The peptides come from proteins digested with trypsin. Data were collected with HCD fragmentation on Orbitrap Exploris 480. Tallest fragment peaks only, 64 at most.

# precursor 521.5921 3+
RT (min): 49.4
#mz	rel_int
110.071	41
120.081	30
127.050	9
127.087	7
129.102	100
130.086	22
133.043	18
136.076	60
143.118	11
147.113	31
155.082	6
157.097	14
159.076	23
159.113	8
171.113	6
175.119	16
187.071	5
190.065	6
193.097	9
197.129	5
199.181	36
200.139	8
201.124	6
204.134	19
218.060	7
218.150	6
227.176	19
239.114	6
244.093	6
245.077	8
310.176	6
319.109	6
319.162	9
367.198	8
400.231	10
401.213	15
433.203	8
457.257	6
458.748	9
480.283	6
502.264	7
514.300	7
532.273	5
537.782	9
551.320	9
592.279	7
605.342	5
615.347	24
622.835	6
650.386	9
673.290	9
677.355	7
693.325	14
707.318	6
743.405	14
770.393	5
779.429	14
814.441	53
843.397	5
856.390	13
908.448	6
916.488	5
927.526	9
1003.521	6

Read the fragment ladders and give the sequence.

Precursor: m/z 521.5921; charge: 3+; neutral mass: 1561.754 Da.

Reading from the C-terminal end, the y series starts at water plus a proton (19.018):
y1 147.113: +128.095 = K
y2 310.176: +163.063 = Y
y3 367.198: +57.022 = G
y4 480.283: +113.085 = L/I
y5 551.320: +71.037 = A
y6 650.386: +99.066 = V
y7 779.429: +129.043 = E
y8 916.488: +137.059 = H
y9 1003.521: +87.033 = S
Taking the last y ion from MH+ leaves 559.24 = residues not identified by this step

b series, read from the N-terminus, starting from a proton (1.007):
b2 218.060: +217.053 = possibly C(+57.02) + G
b3 319.109: +101.049 = T

Given the precursor mass, the b ion at 319.109 and the y ion at 1003.521 break bonds that are 241.14 apart: possibly L/I + Q

Result: <gap 217.053>T<gap 241.14>SHEVALGYK, incomplete where a mass is shown. I and L are not distinguished.

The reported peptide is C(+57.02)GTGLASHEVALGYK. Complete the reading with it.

The gap of 217.053 is C(+57.02)G, calculated 217.052.
The gap of 241.14 is GLA, calculated 241.143.
Whole peptide: calculated 1561.756 Da, measured 1561.754.

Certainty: high
Peak annotations: 147.113 [y1], 310.176 [y2], 367.198 [y3], 480.283 [y4], 551.320 [y5], 650.386 [y6], 779.429 [y7], 916.488 [y8], 458.748 [y8²⁺], 1003.521 [y9], 502.264 [y9²⁺], 537.782 [y10²⁺], 622.835 [y12²⁺], 218.060 [b2], 319.109 [b3], 129.102 [y1-H2O], 130.086 [y1-NH3], 133.043 [a1], 190.065 [a2], 110.071 [Imm-H], 136.076 [Imm-Y]